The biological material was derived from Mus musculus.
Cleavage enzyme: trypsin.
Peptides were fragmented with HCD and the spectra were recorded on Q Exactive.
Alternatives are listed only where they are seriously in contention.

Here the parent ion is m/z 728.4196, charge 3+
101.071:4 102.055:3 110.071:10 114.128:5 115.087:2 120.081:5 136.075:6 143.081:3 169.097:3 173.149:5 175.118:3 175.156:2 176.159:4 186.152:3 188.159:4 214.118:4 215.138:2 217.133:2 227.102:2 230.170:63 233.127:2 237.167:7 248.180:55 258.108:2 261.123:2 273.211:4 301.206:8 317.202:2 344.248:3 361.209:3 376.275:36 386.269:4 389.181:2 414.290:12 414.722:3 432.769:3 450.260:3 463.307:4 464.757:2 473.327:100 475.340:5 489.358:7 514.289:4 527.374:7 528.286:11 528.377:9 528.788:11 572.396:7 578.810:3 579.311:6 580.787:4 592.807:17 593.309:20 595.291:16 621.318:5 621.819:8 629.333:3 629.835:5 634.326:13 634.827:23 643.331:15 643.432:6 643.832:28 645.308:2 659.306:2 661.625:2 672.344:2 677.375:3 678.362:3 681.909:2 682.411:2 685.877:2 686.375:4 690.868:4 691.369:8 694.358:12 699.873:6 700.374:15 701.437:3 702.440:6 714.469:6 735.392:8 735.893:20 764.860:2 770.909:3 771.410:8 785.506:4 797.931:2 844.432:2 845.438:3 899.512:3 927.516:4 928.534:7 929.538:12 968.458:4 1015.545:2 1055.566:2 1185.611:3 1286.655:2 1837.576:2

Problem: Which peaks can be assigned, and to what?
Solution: 376.28 is y1 +K[+229.1629]; 473.33 is y2 +P; 237.17 is y2++; 572.40 is y3 +V; 643.43 is y4 +A; 714.47 is y5 +A; 785.51 is y6 +A; 386.27 is b1 +[+229.1629]-R; 414.72 is b5++; 927.52 is b6 +V; 1055.57 is b7 +Q; 528.29 is b7++; 592.81 is b8++ +E; 643.33 is b9++ +T; 699.87 is b10++ +L; 735.39 is b11++ +A; 770.91 is b12++ +A; 634.33 is b9-H2O++; 690.87 is b10-H2O++; 899.51 is a6; 214.12 is int AAA; 101.07 is imm. Q; 102.06 is imm. E; 230.17 is intact tag; 528.79 is b7++ isotope; 593.31 is b8++ isotope

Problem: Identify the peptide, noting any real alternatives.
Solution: [+229.1629]-RPEESVQETLAAAVPK[+229.1629] (0.99)